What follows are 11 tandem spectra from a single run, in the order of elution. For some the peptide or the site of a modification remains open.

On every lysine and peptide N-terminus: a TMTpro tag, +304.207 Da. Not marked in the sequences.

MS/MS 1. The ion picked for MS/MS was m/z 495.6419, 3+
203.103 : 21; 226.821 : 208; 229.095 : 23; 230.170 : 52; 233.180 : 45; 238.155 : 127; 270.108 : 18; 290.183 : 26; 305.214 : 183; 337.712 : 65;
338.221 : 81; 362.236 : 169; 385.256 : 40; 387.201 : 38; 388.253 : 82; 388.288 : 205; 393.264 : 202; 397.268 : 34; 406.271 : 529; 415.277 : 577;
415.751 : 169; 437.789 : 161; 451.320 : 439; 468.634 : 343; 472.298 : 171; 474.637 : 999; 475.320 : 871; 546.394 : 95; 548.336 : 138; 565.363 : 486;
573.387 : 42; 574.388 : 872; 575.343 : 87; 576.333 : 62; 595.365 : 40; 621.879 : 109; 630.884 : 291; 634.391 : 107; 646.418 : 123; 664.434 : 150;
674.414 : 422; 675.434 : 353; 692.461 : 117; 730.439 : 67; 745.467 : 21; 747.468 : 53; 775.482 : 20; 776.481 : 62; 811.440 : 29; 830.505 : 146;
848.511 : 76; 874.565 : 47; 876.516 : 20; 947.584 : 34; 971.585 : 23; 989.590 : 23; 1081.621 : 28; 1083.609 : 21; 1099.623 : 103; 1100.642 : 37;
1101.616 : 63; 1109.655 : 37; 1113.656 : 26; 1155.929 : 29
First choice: unknown

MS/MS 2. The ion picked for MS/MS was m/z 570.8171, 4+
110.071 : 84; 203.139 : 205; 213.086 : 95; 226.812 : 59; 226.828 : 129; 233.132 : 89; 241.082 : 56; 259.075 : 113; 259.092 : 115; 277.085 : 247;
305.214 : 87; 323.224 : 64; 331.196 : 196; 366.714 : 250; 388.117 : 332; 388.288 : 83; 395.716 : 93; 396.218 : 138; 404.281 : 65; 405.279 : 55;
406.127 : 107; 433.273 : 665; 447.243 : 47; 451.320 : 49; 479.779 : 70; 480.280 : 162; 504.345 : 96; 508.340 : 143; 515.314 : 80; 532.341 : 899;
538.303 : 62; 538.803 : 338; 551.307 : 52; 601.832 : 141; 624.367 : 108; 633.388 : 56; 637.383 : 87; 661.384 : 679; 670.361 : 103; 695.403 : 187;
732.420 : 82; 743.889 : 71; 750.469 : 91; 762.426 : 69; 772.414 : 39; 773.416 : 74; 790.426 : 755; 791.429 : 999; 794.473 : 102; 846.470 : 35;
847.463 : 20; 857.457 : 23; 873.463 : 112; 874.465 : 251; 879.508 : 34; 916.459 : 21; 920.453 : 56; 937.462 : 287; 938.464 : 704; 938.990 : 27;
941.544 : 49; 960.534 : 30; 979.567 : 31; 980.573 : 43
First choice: VYGAVFHTANHKGDR - good, 90%
Modifications: only the fixed ones | Calculated monoisotopic mass: 2279.2420 Da
Fragment annotation:
695.403  b4
601.832  y8^2
624.367  b3
670.361  y9^2
794.473  b5
305.214  intact tag
110.071  imm H
743.889  y10^2
404.281  b1
551.307  y7^2
941.544  b6
447.243  y9^3
938.990  y14^2
857.457  y13^2

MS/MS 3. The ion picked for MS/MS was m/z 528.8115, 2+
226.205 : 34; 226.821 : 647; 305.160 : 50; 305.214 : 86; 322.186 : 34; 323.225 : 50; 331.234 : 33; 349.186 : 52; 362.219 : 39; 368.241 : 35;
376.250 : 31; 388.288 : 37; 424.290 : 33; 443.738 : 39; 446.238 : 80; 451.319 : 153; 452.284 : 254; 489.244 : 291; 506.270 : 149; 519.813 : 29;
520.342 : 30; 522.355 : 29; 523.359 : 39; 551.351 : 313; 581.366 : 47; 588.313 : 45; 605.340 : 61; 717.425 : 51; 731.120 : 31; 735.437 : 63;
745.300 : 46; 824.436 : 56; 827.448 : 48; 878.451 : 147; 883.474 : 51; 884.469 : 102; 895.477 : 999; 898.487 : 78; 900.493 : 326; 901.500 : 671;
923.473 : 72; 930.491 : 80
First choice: unidentified

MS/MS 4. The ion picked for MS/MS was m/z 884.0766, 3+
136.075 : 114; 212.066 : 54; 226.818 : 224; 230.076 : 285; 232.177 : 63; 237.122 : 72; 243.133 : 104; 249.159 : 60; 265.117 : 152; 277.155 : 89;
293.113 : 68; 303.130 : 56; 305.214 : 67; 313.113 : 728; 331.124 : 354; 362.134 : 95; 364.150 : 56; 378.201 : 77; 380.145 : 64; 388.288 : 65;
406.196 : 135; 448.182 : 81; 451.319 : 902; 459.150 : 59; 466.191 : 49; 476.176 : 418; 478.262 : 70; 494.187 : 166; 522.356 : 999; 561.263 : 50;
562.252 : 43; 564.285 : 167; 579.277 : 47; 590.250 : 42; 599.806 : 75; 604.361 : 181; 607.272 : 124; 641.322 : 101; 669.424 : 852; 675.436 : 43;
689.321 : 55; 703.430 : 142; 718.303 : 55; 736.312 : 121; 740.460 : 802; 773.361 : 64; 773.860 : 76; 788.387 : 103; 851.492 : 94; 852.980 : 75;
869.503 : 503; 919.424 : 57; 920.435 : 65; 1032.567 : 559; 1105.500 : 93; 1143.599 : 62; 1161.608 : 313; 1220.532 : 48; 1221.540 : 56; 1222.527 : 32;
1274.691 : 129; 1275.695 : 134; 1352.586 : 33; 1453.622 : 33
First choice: IGEVHDGDATMDWMVQEQER - good, 90%
Modifications: only the fixed ones | Calculated monoisotopic mass: 2649.2124 Da
Fragment annotation:
604.361  b3
564.285  b8^2
703.430  b4
788.387  y6
641.322  b10-H2O^2
1105.500  y8
773.860  b12^2 13C
599.806  b9^2
478.262  b6^2
305.214  intact tag
920.435  y7 13C
773.361  b12^2
919.424  y7
1221.540  y9 13C
718.303  y11-NH3^2
689.321  y5
561.263  y4
1220.532  y9
675.436  a4

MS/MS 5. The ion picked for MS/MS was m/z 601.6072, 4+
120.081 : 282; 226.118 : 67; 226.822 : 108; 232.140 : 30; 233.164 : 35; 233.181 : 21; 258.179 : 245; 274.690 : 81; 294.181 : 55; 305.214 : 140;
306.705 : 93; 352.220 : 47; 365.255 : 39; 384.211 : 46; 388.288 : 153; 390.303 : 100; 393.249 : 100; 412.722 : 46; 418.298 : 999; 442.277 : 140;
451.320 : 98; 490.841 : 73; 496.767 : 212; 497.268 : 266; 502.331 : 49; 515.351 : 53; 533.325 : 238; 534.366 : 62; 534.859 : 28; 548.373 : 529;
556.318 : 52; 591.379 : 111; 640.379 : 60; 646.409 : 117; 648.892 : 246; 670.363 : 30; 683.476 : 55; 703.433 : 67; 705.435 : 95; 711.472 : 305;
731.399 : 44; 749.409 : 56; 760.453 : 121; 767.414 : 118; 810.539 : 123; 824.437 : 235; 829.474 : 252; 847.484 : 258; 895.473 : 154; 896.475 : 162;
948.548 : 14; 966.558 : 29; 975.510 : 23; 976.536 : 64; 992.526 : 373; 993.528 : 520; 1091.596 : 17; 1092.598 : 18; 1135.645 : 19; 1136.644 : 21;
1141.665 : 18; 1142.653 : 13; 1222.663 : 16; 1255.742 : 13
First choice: IDLGGSFIDNSKPK - firm, 99%
Modifications: only the fixed ones | Calculated monoisotopic mass: 2402.3991 Da
Fragment annotation:
418.298  b1
548.373  y2
120.081  imm F
847.484  b6
829.474  b6-H2O
648.892  y6^2
533.325  b2
305.214  intact tag
760.453  b5
646.409  b3
591.379  y5^2
390.303  a1
451.320  y1
705.435  y7^2
274.690  y2^2
490.841  y3^2
703.433  b4
976.536  b7-H2O
640.379  y6-NH3^2
749.409  int. DNSK
1222.663  b9
Likely interfering peptide: LPPVVPAGPNNPLGR (3+), giving y2 232.140, y4 442.277, b2 515.351, y5 556.318, y6 670.363, b4 711.472, y7 767.414, b5 810.539, y8 824.437, y9 895.473, y10 992.526, y11 1091.596

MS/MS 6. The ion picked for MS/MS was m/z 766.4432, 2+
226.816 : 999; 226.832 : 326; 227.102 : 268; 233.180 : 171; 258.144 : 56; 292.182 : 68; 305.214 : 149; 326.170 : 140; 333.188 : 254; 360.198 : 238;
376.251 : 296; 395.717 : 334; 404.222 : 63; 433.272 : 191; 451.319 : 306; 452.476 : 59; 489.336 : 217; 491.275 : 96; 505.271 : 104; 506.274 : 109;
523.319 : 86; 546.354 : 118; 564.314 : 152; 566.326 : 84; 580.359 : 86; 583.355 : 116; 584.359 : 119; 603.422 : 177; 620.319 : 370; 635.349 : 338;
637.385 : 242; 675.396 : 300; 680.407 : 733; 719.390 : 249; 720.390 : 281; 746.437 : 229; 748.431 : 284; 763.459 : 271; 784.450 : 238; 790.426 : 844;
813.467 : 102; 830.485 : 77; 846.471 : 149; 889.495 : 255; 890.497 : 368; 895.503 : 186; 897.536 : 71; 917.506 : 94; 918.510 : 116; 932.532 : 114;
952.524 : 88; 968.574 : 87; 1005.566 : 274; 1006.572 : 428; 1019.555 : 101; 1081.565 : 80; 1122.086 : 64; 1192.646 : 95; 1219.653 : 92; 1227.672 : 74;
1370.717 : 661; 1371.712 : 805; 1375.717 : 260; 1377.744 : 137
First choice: GAMALFGEK - firm, 99%
Modifications: only the fixed ones | Calculated monoisotopic mass: 1530.8725 Da
Fragment annotation:
635.349  b4
451.319  y1
748.431  b5
637.385  y3
784.450  y4
433.272  b2
895.503  b6
564.314  b3
305.214  intact tag
952.524  b7
968.574  y6
580.359  y2
1081.565  b8
897.536  y5
Likely interfering peptide: GEEVAVLTDAPEVPPPITR (3+), giving b2 491.275, y5 583.355, b3 620.319, y6 680.407, b4 719.390, b5 790.426, b6 889.495, y9 1005.566

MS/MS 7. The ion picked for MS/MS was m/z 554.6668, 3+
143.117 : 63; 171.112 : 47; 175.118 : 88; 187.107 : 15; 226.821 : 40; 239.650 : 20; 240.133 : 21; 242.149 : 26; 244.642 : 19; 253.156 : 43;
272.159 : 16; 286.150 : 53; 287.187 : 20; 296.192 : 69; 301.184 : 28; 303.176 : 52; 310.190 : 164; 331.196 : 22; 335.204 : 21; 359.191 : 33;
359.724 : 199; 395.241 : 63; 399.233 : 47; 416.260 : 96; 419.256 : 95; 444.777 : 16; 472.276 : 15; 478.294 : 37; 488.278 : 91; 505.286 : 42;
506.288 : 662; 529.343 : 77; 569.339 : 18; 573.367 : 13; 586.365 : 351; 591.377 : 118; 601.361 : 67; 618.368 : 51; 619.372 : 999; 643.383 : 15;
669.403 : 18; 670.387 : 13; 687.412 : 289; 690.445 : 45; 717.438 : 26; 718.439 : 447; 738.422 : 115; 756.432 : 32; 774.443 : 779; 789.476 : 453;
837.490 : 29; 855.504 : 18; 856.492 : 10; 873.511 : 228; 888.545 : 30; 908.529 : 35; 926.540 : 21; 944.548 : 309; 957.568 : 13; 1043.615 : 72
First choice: NSLVAVSTGLLQR - firm, 99%
Modifications: only the fixed ones | Calculated monoisotopic mass: 1660.9797 Da
Fragment annotation:
619.372  b3
774.443  y7
506.288  b2
789.476  b5
718.439  b4
586.365  y5
944.548  y9
687.412  y6
873.511  y8
591.377  a3
416.260  y3
419.256  b1
488.278  b2-H2O
175.118  y1
529.343  y4
1043.615  y10
601.361  b3-H2O
143.117  int. VA-CO
286.150  y2-NH3
303.176  y2
171.112  int. VA
399.233  y3-NH3
690.445  a4
478.294  a2
359.191  int. AVST
756.432  y7-H2O
888.545  b6
242.149  int. LQ
926.540  y9-H2O
335.204  y6-H2O^2
569.339  y5-NH3
855.504  y8-H2O
669.403  y6-H2O
272.159  int. TGL
187.107  int. VS
957.568  b7-H2O
670.387  y6-NH3
856.492  y8-NH3

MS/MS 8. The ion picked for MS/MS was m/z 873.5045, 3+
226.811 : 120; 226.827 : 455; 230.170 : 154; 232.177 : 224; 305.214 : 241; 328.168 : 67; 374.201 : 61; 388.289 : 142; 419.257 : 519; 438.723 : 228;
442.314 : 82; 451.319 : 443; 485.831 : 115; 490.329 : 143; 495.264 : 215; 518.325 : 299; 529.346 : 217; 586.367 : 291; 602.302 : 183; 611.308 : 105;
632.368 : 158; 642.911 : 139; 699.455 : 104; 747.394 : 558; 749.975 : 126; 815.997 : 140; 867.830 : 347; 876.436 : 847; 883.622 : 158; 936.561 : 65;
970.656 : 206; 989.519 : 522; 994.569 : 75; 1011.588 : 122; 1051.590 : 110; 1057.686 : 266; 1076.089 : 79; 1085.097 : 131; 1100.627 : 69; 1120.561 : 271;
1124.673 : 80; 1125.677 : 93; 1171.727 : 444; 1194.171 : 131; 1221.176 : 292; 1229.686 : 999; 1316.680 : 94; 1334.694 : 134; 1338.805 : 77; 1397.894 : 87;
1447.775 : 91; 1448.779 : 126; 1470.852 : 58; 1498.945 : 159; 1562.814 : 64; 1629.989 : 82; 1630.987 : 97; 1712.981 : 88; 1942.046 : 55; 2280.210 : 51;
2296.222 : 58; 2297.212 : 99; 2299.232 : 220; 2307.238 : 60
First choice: NVNDELMTLLNSSKK - firm, 99%
Modifications: only the fixed ones | Calculated monoisotopic mass: 2617.4931 Da
Fragment annotation:
876.436  b5
747.394  b4
989.519  b6
419.257  b1
1171.727  y5
451.319  y1
867.830  parent-NH3^3
518.325  b2
586.367  y5^2
1120.561  b7
1057.686  y4
305.214  intact tag
529.346  y4^2
970.656  y3
1498.945  y8
883.622  y2
632.368  b3
490.329  a2
642.911  y6^2
1334.694  b9
1448.779  b10 13C
749.975  y8^2
485.831  y3^2
699.455  y7^2
1630.987  y9 13C
1316.680  b9-H2O
1447.775  b10
1397.894  y7
442.314  y2^2
1629.989  y9
1076.089  b14-NH3^2
1100.627  y14^2
936.561  y11^2

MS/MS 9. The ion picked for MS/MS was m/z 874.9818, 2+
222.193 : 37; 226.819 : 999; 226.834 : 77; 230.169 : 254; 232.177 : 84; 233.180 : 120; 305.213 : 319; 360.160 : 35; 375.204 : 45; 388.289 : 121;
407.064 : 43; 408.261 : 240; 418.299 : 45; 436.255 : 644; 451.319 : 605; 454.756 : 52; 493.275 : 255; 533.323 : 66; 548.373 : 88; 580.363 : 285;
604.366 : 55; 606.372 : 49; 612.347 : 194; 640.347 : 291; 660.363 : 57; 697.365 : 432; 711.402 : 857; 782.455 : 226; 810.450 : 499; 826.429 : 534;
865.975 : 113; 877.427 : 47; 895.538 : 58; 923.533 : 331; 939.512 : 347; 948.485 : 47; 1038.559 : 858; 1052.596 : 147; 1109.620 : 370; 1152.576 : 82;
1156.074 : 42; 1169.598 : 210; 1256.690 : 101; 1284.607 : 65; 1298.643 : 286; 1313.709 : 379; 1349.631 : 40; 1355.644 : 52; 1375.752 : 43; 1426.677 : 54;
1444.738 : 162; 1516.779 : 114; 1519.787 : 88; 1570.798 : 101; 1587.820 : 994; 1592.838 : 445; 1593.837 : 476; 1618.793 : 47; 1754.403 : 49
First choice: MGFGLLDMEK - firm, 99%
Modifications: only the fixed ones | Calculated monoisotopic mass: 1747.9498 Da
Fragment annotation:
1038.559  b7
711.402  y3
436.255  b1
451.319  y1
826.429  y4
810.450  b5
697.365  b4
1313.709  y9
1109.620  y7
939.512  y5
923.533  b6
305.213  intact tag
640.347  b3
1298.643  b9
580.363  y2
493.275  b2
408.261  a1
782.455  a5
1169.598  b8
612.347  a3
1052.596  y6
865.975  parent-H2O^2
1256.690  y8
895.538  a6
375.204  int. GFGL
360.160  int. LDM

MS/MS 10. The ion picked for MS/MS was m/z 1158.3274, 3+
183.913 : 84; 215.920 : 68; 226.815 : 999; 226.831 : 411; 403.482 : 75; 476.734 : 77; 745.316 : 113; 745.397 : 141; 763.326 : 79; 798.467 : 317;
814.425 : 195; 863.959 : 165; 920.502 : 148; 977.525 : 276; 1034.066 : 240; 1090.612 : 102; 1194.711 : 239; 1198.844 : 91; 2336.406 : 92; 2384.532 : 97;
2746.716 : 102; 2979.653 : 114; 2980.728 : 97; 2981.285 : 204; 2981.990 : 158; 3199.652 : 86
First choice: TGKDSQSGEEVLNLLVPVSIPYSK - good, 90%
Modifications: only the fixed ones | Calculated monoisotopic mass: 3471.9646 Da
Fragment annotation:
798.467  y4
977.525  b13^2
1034.066  b14^2
1194.711  y8
814.425  b10^2
863.959  b11^2
920.502  b12^2
1090.612  b15^2

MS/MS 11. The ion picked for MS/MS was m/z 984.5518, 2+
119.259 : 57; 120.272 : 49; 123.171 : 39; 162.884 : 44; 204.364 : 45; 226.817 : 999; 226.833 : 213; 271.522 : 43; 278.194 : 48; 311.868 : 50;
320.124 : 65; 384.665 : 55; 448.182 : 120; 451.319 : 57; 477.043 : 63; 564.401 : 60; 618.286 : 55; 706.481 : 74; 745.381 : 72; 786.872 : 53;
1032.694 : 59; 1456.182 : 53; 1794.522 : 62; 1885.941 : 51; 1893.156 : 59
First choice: no reliable match

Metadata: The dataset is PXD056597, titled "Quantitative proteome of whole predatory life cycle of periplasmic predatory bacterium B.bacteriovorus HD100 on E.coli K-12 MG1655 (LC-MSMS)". The sample was prepared from Bdellovibrio bacteriovorus HD100. The sample: strain: HD100 and K-12 MG1655; material: cell pellet; genotype: wild type; medium: Ca/HEPES buffer. Digestion: trypsin. The instrument in this experiment was Orbitrap Fusion Lumos.